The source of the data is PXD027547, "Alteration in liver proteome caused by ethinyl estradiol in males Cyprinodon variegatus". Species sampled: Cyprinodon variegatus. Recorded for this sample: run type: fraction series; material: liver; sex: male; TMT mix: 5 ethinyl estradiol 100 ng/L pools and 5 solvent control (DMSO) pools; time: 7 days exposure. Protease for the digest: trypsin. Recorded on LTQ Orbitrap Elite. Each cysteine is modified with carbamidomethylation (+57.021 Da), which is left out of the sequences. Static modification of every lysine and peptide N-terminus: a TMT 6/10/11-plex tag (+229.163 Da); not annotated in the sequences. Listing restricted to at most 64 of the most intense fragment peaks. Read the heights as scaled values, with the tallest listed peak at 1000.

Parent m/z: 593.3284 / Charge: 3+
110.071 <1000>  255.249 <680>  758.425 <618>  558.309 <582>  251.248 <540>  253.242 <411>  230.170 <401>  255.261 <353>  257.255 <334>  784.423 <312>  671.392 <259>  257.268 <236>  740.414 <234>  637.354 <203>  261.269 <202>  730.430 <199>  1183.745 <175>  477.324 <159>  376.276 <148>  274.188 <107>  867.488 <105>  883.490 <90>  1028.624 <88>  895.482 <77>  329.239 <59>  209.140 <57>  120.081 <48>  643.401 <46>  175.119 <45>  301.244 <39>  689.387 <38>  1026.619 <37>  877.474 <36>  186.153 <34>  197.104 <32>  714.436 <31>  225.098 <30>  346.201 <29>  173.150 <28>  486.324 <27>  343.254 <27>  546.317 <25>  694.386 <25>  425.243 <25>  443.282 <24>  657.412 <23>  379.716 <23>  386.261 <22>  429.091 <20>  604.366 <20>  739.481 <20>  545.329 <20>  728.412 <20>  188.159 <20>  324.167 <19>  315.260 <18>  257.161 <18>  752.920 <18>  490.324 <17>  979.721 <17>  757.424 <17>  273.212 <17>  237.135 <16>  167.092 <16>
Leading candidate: VGGDLSHVFCTK
Reliability: 99%
Close rivals: n/a
Chemical formula: C73[13C]8H130N18[15N]2O22S; Intensity explained: 56%; Bonds covered: 11 of 11; Measured neutral mass: 1776.963 Da
Peak identities: 110.071 immonium H | 758.425 b6 | 558.309 b4 | 230.170 intact tag | 784.423 y4 | 671.392 b5 | 740.414 b6-18 | 637.354 y3 | 730.430 a6 | 477.324 y2 | 376.276 y1 | 867.488 a7 | 883.490 y5 | 895.482 b7 | 329.239 b1 | 209.140 internal HV-28 | 120.081 immonium F | 643.401 a5 | 301.244 a1 | 877.474 b7-18 | 197.104 internal SH-28 | 225.098 internal SH | 443.282 b3 | 386.261 b2 | 324.167 internal SHV | 237.135 internal HV